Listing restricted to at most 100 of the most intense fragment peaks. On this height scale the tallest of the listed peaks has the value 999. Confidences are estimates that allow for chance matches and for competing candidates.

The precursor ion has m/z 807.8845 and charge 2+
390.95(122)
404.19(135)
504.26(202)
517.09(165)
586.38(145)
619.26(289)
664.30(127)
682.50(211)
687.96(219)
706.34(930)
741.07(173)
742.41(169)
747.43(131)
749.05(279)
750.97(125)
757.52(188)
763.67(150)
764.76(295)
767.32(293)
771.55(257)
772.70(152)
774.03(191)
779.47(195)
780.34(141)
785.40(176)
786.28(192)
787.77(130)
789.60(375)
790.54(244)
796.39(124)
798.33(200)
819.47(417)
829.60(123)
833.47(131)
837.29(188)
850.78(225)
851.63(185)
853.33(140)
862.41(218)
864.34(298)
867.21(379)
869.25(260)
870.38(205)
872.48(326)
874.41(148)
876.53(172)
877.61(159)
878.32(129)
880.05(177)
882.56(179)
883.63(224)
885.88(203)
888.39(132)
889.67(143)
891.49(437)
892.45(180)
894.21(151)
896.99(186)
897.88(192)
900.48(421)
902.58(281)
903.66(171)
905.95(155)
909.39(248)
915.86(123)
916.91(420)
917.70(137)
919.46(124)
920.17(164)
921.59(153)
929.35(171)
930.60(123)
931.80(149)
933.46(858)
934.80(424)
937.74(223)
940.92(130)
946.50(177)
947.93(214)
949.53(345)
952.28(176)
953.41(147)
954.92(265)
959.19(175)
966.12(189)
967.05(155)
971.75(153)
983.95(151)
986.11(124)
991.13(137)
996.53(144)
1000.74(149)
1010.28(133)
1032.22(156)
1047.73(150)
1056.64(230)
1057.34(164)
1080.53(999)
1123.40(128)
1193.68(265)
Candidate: EYEIFNLSDLESR
Probability: 65%
Close rivals: EYEIFNISDLESR - 35%
Mass alone cannot separate the I and L versions.
Observed mass: 1613.754 Da
Fragment ions (first sequence):
404.19	b3-H2O
504.26	y4
619.26	y5
664.30	b5-H2O
706.34	y6
796.39	b6
819.47	y7
891.49	b7-H2O
909.39	b7
933.46	y8
996.53	b8
1080.53	y9
1193.68	y10

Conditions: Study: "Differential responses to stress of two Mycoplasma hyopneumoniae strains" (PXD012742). Organisms in this study: Mesomycoplasma hyopneumoniae J and Mesomycoplasma hyopneumoniae 7448. Digestion was done with trypsin. Fragmentation by CID; spectra measured on LTQ Orbitrap Elite. Fragments were measured at unit resolution, so match them within 0.5 m/z.